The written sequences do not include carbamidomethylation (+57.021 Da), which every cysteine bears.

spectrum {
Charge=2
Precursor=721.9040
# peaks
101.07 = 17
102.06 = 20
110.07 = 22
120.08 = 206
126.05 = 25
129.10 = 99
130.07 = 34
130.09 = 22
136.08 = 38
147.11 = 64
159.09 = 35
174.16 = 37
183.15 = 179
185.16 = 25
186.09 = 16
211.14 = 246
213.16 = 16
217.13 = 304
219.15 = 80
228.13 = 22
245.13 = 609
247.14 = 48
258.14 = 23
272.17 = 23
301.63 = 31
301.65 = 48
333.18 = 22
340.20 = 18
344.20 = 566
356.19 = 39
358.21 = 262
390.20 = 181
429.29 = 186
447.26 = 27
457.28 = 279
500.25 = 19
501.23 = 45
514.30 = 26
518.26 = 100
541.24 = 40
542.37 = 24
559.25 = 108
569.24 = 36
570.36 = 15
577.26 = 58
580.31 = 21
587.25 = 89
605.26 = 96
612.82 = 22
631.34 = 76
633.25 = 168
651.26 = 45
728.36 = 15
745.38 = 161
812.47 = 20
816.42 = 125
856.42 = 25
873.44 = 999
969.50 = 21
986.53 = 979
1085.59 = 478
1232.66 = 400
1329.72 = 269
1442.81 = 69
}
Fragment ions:
m/z 147.11: y1 +K
m/z 333.18: y3 +GE
m/z 390.20: y4 +G
m/z 518.26: y5 +Q
m/z 631.34: y6 +L
m/z 745.38: y7 +N
m/z 816.42: y8 +A
m/z 873.44: y9 +G
m/z 986.53: y10 +L
m/z 1085.59: y11 +V
m/z 1232.66: y12 +F
m/z 1329.72: y13 +P
m/z 211.14: b2 +IP
m/z 358.21: b3 +F
m/z 457.28: b4 +V
m/z 570.36: b5 +L
m/z 812.47: b8 +GAN
m/z 129.10: y1-H2O
m/z 130.09: y1-NH3
m/z 258.14: y2-H2O
m/z 500.25: y5-H2O
m/z 501.23: y5-NH3
m/z 728.36: y7-NH3
m/z 856.42: y9-NH3
m/z 969.50: y10-NH3
m/z 340.20: b3-H2O
m/z 183.15: a2
m/z 429.29: a4
m/z 542.37: a5
m/z 1442.81: precursor
m/z 185.16: VL-CO internal
m/z 186.09: AN internal
m/z 213.16: VL internal
m/z 217.13: PF-CO internal
m/z 219.15: FV-CO internal
m/z 228.13: NL internal
m/z 245.13: PF internal
m/z 247.14: FV internal
m/z 344.20: PFV internal
m/z 356.19: NLQ internal
m/z 514.30: PFVLG internal
m/z 101.07: immonium Q
m/z 102.06: immonium E
m/z 120.08: immonium F
Interpretation: IPFVLGANLQGGEK [0.99]
Modified residues: none
Formula: C66H107N17O19
Monoisotopic mass: 1441.7929 Da
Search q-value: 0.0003
Neutral mass: 1441.793 Da
Order taken from the database: G12-E13

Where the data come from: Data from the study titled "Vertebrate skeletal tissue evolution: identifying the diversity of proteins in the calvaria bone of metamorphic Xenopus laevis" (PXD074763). The specimen is from Xenopus laevis. Conditions of this sample: material: calvaria bone (frontoparietal); time: stage NF60 (metamorphic tadpole). The proteins underwent trypsin digestion. Instrument for these spectra: Q Exactive HF-X. The peak lists were processed by MaxQuant, which moves fragments of known charge to their 1+ m/z.